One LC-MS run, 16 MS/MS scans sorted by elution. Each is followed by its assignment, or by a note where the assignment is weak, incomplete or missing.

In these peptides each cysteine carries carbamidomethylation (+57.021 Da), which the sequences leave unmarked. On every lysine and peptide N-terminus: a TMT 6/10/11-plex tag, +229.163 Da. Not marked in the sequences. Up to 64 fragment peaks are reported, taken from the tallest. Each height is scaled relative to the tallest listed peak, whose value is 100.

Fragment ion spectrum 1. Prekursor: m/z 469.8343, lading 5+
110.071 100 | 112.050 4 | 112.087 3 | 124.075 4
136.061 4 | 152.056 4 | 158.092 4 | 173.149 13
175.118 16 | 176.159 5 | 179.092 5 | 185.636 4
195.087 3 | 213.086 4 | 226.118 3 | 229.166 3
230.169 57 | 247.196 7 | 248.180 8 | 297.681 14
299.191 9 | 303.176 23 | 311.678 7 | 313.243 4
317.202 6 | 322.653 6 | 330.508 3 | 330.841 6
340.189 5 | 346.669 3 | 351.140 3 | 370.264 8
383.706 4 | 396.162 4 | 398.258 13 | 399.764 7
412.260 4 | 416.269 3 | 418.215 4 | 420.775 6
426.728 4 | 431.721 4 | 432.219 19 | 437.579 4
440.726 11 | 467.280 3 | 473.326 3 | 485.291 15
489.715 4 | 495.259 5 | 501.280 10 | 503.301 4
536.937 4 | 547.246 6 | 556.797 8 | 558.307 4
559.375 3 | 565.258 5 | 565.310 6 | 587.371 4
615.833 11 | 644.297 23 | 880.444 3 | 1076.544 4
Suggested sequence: SVS(+79.97)HGSNHTQKPDEQR
Probability: 75%
Could also be: S(+79.97)VSHGSNHTQKPDEQR (prob. 20%)
Positional isomers that this scan does not fully resolve.
Fragment annotation under the best match:
ion	m/z
immonium H	110.071
immonium R-NH3	112.087
y1-NH3	158.092
y1	175.118
internal HG	195.087
internal PD	213.086
tag ion	230.169
y2	303.176
b4-H3PO4^2	311.678
b1	317.202
y5^2	322.653
b5-H3PO4^2	340.189
b6-H3PO4^2	383.706
internal HGSN	396.162
b2-H2O	398.258
b2	416.269
y3	432.219
b7-H3PO4^2	440.726
b3-H3PO4	485.291
b7^2	489.715
y6^2	501.280
y4	547.246
y7-NH3^2	556.797
b3-H2O	565.258
y7^2	565.310
internal TQK	587.371
y8^2	615.833
y5	644.297
b7-H3PO4	880.444

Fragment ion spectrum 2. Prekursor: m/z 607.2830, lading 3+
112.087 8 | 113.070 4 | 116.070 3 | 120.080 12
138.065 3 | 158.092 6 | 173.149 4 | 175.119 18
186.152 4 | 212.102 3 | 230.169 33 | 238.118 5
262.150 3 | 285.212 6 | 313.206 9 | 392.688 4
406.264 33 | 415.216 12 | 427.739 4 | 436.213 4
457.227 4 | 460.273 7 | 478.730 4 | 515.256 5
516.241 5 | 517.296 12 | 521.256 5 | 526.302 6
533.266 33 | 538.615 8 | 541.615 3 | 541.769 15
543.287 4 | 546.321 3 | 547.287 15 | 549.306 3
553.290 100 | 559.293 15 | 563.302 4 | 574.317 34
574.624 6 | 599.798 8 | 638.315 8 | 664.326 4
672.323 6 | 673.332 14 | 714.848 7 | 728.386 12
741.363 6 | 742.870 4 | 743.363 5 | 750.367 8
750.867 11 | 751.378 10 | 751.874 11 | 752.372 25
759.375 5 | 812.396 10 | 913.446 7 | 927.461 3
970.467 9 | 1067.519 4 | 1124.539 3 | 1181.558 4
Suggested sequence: M(+15.99)FGGPGTAS(+79.97)RPSSSR
Probability: 65%
Could also be: M(+15.99)FGGPGT(+79.97)ASRPSSSR (prob. 30%)
Positional isomers that this scan does not fully resolve.
Fragment annotation under the best match:
ion	m/z
immonium R-NH3	112.087
immonium F	120.080
y1-NH3	158.092
y1	175.119
internal GGP	212.102
tag ion	230.169
y2	262.150
y8-H3PO4^2	415.216
y4	436.213
b2-CH4SO	460.273
y5-H2O	515.256
y5-NH3	516.241
b3-CH4SO	517.296
y5	533.266
b4-CH4SO	574.317
parent-H3PO4^3	574.624
y13-H3PO4^2	599.798
b4	638.315
y14-H3PO4^2	673.332
b6-CH4SO	728.386

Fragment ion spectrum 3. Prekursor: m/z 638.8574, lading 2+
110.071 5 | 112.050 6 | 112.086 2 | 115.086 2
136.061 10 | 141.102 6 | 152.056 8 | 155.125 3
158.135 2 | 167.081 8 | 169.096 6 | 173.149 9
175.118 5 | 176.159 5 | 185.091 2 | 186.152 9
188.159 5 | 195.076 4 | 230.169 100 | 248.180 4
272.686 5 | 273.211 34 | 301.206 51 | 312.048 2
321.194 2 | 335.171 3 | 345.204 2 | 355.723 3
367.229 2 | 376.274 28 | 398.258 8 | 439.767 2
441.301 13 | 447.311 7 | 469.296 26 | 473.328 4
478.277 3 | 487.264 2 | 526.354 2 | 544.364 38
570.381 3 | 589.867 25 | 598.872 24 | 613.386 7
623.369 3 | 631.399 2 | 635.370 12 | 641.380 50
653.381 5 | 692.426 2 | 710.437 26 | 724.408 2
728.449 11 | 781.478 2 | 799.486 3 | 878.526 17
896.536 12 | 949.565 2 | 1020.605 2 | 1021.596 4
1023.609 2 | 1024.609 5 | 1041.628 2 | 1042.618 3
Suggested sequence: APAPS(+79.97)PAK
Probability: 95%
Bond coverage: 6 of 7
Fragment annotation:
ion	m/z
internal PA-CO	141.102
internal PA	169.096
tag ion	230.169
a1	273.211
b1	301.206
y5-H3PO4^2	355.723
y1	376.274
b2	398.258
y7-H3PO4^2	439.767
a3	441.301
y2	447.311
b3	469.296
y3-H2O	526.354
y3	544.364
parent-H3PO4^2	589.867
y4-H3PO4	613.386
b5-H3PO4	635.370
y5-H3PO4	710.437
y6-H3PO4	781.478
y7-H3PO4	878.526

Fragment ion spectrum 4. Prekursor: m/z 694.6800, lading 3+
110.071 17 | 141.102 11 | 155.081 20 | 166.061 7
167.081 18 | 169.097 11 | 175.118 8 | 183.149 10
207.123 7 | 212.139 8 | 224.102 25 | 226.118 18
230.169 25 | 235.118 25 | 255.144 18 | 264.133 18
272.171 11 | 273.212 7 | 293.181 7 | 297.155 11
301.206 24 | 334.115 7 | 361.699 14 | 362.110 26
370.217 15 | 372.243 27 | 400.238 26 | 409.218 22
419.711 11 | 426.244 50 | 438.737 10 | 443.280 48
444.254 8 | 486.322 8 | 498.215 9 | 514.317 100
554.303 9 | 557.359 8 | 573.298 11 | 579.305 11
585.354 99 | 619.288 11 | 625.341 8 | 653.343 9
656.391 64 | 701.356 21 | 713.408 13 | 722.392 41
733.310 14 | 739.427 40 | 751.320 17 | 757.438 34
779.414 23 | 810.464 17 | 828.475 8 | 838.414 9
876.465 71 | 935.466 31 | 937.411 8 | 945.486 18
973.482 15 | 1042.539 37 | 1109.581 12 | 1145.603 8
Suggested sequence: TS(+79.97)PSSPAPLPHQEATPR
Probability: 90%
Could also be: T(+79.97)SPSSPAPLPHQEATPR (prob. 5%)
Positional isomers that this scan does not fully resolve.
Bond coverage: 9 of 16
Fragment annotation under the best match:
ion	m/z
immonium H	110.071
y1	175.118
tag ion	230.169
y2-NH3	255.144
y2	272.171
b2-H3PO4	400.238
y7^2	419.711
y4-H2O	426.244
y4	444.254
b2	498.215
y5	573.298
y6	701.356
b5-H2O	751.320
y7	838.414
y8	935.466
b7	937.411
y10	1145.603

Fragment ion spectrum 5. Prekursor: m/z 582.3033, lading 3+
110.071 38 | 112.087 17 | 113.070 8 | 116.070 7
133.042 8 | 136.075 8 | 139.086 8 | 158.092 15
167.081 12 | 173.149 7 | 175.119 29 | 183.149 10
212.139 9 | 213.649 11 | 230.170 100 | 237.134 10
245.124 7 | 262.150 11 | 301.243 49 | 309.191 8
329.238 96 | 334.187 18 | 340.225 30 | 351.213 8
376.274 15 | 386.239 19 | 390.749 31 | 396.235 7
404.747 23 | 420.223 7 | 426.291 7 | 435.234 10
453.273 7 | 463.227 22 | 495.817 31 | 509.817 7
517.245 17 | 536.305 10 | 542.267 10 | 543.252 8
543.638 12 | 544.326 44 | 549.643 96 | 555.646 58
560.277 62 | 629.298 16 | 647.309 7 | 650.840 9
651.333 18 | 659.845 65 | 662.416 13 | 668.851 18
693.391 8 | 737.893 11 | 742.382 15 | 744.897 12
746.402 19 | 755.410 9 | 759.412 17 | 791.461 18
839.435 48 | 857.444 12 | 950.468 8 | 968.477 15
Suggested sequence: VPPREPLS(+79.97)PSNSR
Probability: 99%
Bond coverage: 10 of 12
Fragment annotation:
ion	m/z
immonium R-NH3	112.087
y1-NH3	158.092
y1	175.119
tag ion	230.170
y2-NH3	245.124
y2	262.150
a1	301.243
b1	329.238
b4^2	340.225
internal PPR	351.213
b5-NH3^2	396.235
b5^2	404.747
y8-H3PO4^2	420.223
b2	426.291
b6^2	453.273
y4	463.227
b7^2	509.817
y5-H2O	542.267
y5-NH3	543.252
b8-H3PO4^2	544.326
parent-H3PO4^3	549.643
y5	560.277
y6-H3PO4	629.298
y12-H3PO4^2	659.845
b4-NH3	662.416
b11-H3PO4^2	693.391
b11^2	742.382
b5-NH3	791.461
y8-H3PO4	839.435
y9-H3PO4	968.477

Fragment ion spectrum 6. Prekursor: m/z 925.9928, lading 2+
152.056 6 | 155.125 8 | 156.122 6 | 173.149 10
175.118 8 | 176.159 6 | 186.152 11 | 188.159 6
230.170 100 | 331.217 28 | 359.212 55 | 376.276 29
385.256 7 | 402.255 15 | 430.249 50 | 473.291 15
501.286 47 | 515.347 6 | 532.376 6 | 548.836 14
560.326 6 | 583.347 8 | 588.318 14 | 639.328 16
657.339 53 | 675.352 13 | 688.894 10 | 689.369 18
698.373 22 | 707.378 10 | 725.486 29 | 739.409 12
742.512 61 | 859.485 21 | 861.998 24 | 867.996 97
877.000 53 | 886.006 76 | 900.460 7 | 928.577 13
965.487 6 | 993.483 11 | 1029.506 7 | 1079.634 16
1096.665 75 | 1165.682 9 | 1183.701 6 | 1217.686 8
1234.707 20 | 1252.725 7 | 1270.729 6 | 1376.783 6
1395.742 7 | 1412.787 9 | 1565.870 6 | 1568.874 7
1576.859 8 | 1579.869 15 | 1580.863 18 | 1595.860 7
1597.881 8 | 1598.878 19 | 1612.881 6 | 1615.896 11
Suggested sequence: EAASS(+79.97)PAGEPLRK
Probability: 99%
Bond coverage: 9 of 12
Fragment annotation:
ion	m/z
tag ion	230.170
a1	331.217
b1	359.212
y1	376.276
a2	402.255
b2	430.249
a3	473.291
b3	501.286
y2-NH3	515.347
y2	532.376
y8^2	548.836
a4	560.326
y9-H3PO4^2	583.347
b4	588.318
b5-H3PO4	657.339
b12-H3PO4^2	689.369
y4-NH3	725.486
y4	742.512
parent-H3PO4^2	877.000
y6	928.577
y8-NH3	1079.634
y8	1096.665
y9-H3PO4	1165.682
y10-H3PO4	1252.725

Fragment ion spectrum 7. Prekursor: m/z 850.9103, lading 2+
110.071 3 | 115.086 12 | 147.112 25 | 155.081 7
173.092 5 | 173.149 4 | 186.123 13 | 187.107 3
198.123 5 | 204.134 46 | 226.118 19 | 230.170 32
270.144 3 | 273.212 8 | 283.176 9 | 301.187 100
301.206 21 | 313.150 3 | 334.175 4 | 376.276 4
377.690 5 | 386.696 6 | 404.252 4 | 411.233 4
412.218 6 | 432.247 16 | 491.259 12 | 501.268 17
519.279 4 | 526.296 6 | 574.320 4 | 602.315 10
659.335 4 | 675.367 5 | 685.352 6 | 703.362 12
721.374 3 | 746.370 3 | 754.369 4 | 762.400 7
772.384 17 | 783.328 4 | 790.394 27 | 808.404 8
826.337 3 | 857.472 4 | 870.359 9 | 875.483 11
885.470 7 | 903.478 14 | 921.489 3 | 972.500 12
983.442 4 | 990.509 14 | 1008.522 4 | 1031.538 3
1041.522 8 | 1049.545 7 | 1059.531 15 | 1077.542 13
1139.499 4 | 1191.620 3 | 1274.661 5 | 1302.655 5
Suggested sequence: none found

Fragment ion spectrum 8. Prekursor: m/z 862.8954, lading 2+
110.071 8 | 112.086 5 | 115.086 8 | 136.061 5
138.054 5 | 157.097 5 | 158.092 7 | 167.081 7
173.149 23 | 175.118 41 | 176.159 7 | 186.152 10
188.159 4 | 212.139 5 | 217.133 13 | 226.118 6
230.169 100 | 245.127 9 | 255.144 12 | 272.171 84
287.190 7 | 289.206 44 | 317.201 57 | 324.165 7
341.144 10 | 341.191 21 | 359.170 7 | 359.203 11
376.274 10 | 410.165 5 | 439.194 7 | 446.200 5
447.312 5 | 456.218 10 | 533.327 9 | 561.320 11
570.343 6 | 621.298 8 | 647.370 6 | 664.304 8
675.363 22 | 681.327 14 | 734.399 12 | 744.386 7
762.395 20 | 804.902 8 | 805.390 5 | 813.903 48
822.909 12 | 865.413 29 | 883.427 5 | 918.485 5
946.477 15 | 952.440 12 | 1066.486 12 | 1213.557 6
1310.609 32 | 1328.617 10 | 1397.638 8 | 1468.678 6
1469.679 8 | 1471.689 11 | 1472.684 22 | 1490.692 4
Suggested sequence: SPFNSPSPQDS(+79.97)PR
Probability: 99%
Bond coverage: 7 of 12
Fragment annotation:
ion	m/z
immonium R-NH3	112.086
y1-NH3	158.092
y1	175.118
internal PF-CO	217.133
internal PQ	226.118
tag ion	230.169
internal PF	245.127
y2-NH3	255.144
y2	272.171
a1	289.206
b1	317.201
internal PQD	341.144
y3-H3PO4	341.191
internal PFN	359.170
internal PFNS	446.200
y4-H3PO4	456.218
a3	533.327
b3	561.320
a4	647.370
b4	675.363
y6-H3PO4	681.327
a5	734.399
b5-H2O	744.386
b5	762.395
parent-H3PO4^2	813.903
y8-H3PO4	865.413
a7	918.485
b7	946.477
y9-H3PO4	952.440
y10-H3PO4	1066.486
y11-H3PO4	1213.557
y12-H3PO4	1310.609

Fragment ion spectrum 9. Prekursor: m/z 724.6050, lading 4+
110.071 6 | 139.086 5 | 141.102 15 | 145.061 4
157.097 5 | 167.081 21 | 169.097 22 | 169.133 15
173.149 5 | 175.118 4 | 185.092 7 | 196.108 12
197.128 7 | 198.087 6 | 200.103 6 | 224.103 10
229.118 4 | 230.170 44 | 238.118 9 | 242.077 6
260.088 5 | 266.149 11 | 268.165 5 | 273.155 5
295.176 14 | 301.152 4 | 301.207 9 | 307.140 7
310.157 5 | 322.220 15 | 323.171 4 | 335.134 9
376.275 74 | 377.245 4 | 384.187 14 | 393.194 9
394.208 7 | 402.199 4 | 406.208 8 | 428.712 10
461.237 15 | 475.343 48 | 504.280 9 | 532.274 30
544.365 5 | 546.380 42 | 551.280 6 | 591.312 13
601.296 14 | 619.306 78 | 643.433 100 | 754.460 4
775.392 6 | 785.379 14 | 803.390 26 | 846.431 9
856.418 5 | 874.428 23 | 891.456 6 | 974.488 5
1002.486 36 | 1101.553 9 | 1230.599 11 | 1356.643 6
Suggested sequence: ACASPSAQVEGS(+79.97)PVAGSDGSQPAVK
Probability: 80%
Could also be: ACASPSAQVEGSPVAGS(+79.97)DGSQPAVK (prob. 10%); ACASPSAQVEGSPVAGSDGS(+79.97)QPAVK (prob. 5%)
Positional isomers that this scan does not fully resolve.
Fragment annotation under the best match:
ion	m/z
internal PA-CO	141.102
internal GS	145.061
internal SP-CO	157.097
internal SP-H2O	167.081
internal PA	169.097
internal PV-CO	169.133
internal SP	185.092
internal PV	197.128
internal AQ	200.103
internal VE	229.118
tag ion	230.170
internal GSD-H2O	242.077
internal GSD	260.088
internal PVA	268.165
b1	301.207
y4^2	322.220
y1	376.275
internal PSAQ	384.187
b2	461.237
y2	475.343
a3	504.280
b3	532.274
y3	546.380
a4	591.312
b4-H2O	601.296
b4	619.306
y4	643.433
y5-NH3	754.460
a6	775.392
b6-H2O	785.379
b6	803.390
a7	846.431
b7-H2O	856.418
b7	874.428
a8	974.488
b8	1002.486
b9	1101.553
b10	1230.599
b12-H3PO4	1356.643

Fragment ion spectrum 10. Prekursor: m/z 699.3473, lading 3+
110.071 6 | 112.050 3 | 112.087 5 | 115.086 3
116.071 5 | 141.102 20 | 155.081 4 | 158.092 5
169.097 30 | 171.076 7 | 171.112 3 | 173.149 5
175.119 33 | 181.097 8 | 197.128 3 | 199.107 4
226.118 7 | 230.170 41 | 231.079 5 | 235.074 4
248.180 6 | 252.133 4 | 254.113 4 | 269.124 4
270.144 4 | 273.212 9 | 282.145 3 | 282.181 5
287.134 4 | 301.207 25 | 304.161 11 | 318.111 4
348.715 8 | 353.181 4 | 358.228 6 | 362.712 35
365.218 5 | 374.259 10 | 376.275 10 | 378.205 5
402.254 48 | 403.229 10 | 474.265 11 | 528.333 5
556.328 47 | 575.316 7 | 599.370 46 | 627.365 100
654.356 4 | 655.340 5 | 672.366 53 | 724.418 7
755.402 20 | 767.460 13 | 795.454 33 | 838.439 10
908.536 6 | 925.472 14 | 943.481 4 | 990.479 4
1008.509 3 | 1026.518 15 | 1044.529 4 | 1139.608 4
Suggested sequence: ATPGAPALTSM(+15.99)T(+79.97)PTAVER
Probability: 95%
Bond coverage: 13 of 17
Fragment annotation:
ion	m/z
immonium R-NH3	112.087
internal AP-CO	141.102
internal PG	155.081
y1-NH3	158.092
internal AP	169.097
internal AV	171.112
y1	175.119
internal TP-H2O	181.097
internal TP	199.107
internal PGA	226.118
tag ion	230.170
internal SM(+15.99)	235.074
internal PTA-H2O	252.133
internal PTA	270.144
a1	273.212
internal PAL	282.181
y2-NH3	287.134
b1	301.207
y2	304.161
a2	374.259
y7-H3PO4^2	378.205
b2	402.254
y3	403.229
y4	474.265
a4	528.333
b4	556.328
y5	575.316
a5	599.370
b5	627.365
y6-H2O	654.356
y6-NH3	655.340
y6	672.366
b6	724.418
y7-H3PO4	755.402
a7	767.460
b7	795.454
b8	908.536

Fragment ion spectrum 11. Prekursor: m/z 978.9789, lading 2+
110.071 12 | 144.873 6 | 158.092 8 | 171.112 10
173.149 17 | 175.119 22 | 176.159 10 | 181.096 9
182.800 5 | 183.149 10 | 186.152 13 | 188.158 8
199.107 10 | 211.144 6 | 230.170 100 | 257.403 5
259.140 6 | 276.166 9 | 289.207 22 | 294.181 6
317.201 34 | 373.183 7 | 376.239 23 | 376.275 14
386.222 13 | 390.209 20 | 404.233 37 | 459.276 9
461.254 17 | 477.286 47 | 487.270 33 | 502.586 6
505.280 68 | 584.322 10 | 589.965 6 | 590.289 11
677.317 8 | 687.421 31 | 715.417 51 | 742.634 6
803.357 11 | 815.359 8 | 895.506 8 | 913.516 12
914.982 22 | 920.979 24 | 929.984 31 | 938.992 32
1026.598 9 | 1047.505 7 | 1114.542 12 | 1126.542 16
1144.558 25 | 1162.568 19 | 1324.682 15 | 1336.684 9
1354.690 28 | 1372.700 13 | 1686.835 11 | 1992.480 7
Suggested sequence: SSTPLPTIS(+79.97)SSAENTR
Probability: 45%
Could also be: SSTPLPTISS(+79.97)SAENTR (prob. 45%)
Positional isomers that this scan does not fully resolve.
Fragment annotation under the best match:
ion	m/z
y1-NH3	158.092
internal TP-CO	171.112
y1	175.119
internal TP-H2O	181.096
internal PL-CO	183.149
internal TP	199.107
internal PL	211.144
tag ion	230.170
y2-NH3	259.140
y2	276.166
a1	289.207
b1	317.201
y3-NH3	373.183
a2	376.239
b2-H2O	386.222
y3	390.209
b2	404.233
a3	477.286
b3-H2O	487.270
b3	505.280
b4-H2O	584.322
y5	590.289
y6	677.317
a5	687.421
b5	715.417
b7-H2O	895.506
b7	913.516
parent-H3PO4^2	929.984
b8	1026.598
y10-H3PO4	1047.505
y11-H3PO4	1144.558
y13-H3PO4	1354.690

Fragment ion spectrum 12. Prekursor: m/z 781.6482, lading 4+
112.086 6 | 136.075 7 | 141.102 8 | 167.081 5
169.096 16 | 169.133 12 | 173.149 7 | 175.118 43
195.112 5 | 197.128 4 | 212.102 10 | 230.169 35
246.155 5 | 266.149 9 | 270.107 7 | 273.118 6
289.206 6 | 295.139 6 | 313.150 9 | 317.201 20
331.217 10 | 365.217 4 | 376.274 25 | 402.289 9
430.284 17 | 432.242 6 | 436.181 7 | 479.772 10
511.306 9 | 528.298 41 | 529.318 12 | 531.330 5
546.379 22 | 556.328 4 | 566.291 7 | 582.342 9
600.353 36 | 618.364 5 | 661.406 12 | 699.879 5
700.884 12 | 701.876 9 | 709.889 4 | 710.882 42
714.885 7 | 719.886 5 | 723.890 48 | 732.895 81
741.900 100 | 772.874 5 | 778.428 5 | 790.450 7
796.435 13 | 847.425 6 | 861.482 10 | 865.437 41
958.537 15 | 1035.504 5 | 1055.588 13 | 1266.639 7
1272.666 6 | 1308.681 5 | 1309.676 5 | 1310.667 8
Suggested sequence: TPTPST(+79.97)PGDTQPNTPAPVPPAEDGIK
Probability: 40%
Could also be: TPTPS(+79.97)TPGDTQPNTPAPVPPAEDGIK (prob. 35%); TPT(+79.97)PSTPGDTQPNTPAPVPPAEDGIK (prob. 10%)
Positional isomers that this scan does not fully resolve.
Fragment annotation under the best match:
ion	m/z
tag ion	230.169
internal PAP	266.149
internal PGD	270.107
internal PNT-H2O	295.139
internal PNT	313.150
b1	331.217
internal PAPV	365.217
y1	376.274
y7^2	479.772
b3-H2O	511.306
y8^2	528.298
b3	529.318
y3	546.379
y4	661.406
y5	790.450
b6-H3PO4	796.435
y6	861.482
y7	958.537
y8	1055.588

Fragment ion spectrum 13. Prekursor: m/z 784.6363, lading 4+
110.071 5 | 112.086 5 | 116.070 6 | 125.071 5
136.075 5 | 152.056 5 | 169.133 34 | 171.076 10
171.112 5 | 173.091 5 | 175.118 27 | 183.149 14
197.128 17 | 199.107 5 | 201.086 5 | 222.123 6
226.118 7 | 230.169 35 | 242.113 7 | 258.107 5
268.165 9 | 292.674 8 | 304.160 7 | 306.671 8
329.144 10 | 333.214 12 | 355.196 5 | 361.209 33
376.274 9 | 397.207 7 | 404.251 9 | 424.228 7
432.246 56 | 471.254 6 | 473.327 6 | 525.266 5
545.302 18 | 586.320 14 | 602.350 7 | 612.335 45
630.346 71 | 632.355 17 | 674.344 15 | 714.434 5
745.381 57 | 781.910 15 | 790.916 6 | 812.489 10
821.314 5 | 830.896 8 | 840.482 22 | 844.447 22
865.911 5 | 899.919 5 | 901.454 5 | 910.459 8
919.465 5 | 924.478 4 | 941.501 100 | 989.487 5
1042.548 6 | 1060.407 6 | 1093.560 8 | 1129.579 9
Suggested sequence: MAPTPIPTRS(+79.97)PSDSSTASTPVAEQIER
Probability: 85%
Could also be: MAPTPIPT(+79.97)RSPSDSSTASTPVAEQIER (prob. 15%)
Positional isomers that this scan does not fully resolve.
Bond coverage: 14 of 26
Fragment annotation under the best match:
ion	m/z
immonium R-NH3	112.086
internal PV-CO	169.133
internal VA	171.112
internal TA	173.091
y1	175.118
internal PV	197.128
internal PT	199.107
internal AE	201.086
tag ion	230.169
internal EQ	258.107
internal PVA	268.165
y2	304.160
internal AEQ	329.144
a1	333.214
b1	361.209
internal PVAE	397.207
a2	404.251
b2	432.246
y8^2	471.254
internal PVAEQ	525.266
y4	545.302
a4	602.350
b4-H2O	612.335
b4	630.346
b10-H3PO4^2	632.355
y5	674.344
y6	745.381
b13-H3PO4^2	781.910
a6	812.489
b13^2	830.896
b6	840.482
y7	844.447
b16-H3PO4^2	919.465
y8-NH3	924.478
y8	941.501
y9	1042.548
y10	1129.579

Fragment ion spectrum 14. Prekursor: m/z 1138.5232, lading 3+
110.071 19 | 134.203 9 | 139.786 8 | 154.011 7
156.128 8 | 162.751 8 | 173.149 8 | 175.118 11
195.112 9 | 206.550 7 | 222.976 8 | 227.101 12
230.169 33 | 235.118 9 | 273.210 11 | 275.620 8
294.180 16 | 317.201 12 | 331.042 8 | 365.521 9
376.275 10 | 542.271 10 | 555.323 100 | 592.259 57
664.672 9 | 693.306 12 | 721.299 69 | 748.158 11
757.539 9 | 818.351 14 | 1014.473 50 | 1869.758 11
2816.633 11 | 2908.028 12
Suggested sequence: SCDEPLT(+79.97)PPPHS(+79.97)PTSM(+15.99)LQLIHDPVSPR
Probability: 45%
Could also be: SCDEPLT(+79.97)PPPHSPTS(+79.97)M(+15.99)LQLIHDPVSPR (prob. 20%); SCDEPLT(+79.97)PPPHSPT(+79.97)SM(+15.99)LQLIHDPVSPR (prob. 15%)
Positional isomers that this scan does not fully resolve.
Fragment annotation under the best match:
ion	m/z
immonium H	110.071
y1	175.118
internal PP	195.112
internal EP	227.101
tag ion	230.169
internal PH	235.118
b1	317.201
y5	555.323
b3	592.259
a4	693.306
b4	721.299
b5	818.351
b7-H3PO4	1014.473

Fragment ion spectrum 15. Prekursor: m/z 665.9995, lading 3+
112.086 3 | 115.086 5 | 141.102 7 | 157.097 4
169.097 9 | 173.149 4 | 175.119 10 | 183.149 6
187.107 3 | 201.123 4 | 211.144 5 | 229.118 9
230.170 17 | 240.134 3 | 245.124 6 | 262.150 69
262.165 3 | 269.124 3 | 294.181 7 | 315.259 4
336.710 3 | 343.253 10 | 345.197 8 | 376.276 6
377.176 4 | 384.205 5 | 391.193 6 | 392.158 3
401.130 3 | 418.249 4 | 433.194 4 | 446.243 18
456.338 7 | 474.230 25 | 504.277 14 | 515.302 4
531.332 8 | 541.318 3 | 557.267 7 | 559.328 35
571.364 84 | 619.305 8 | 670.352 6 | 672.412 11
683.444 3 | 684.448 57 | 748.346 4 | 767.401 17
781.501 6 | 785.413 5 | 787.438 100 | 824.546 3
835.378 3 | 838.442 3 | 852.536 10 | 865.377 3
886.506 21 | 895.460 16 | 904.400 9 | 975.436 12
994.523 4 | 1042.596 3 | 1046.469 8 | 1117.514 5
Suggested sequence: LLDLPAAAS(+79.97)SEDIERS
Probability: 90%
Could also be: LLDLPAAASS(+79.97)EDIERS (prob. 10%)
Positional isomers that this scan does not fully resolve.
Bond coverage: 12 of 15
Fragment annotation under the best match:
ion	m/z
immonium R-NH3	112.086
internal PA-CO	141.102
internal PA	169.097
internal LP-CO	183.149
internal LD-CO	201.123
internal LP	211.144
internal LD	229.118
tag ion	230.170
internal PAA	240.134
y2-NH3	245.124
y2	262.150
a1	315.259
b1	343.253
y3	391.193
b2	456.338
y4	504.277
b3	571.364
y5	619.305
b4	684.448
y6	748.346
b5	781.501
a6	824.546
y7	835.378
b6	852.536
y8-H3PO4	904.400
y9-H3PO4	975.436
y10-H3PO4	1046.469
y11-H3PO4	1117.514

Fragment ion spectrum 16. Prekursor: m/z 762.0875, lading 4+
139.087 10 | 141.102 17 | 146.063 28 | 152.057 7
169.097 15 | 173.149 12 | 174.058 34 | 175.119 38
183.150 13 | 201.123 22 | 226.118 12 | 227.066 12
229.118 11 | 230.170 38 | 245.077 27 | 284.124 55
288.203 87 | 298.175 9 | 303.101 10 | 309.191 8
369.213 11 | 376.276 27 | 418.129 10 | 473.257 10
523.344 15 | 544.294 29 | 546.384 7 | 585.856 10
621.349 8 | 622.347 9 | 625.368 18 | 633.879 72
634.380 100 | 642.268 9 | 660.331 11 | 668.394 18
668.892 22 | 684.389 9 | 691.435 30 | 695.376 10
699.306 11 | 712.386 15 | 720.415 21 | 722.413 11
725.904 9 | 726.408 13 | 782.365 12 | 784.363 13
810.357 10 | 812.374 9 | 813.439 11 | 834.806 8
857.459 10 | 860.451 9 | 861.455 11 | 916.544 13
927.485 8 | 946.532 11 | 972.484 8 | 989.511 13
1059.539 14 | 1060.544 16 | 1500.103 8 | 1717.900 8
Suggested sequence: no reliable match

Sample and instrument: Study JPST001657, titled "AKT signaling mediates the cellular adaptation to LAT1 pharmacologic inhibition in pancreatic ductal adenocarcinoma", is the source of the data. Sample from Homo sapiens. The study asks how pancreatic cancer cells adapt to pharmacologic inhibition of the amino acid transporter LAT1. MIA PaCa-2 cells were treated with the LAT1 inhibitor JPH203, and a second experiment combined it with the AKT inhibitor MK-2206. Each experiment is one TMT-multiplexed set: the phosphoproteomics set was enriched by IMAC and run as several fractions, and the combination set was run as two runs. Proteins were digested with trypsin. Instrument of acquisition: Q Exactive.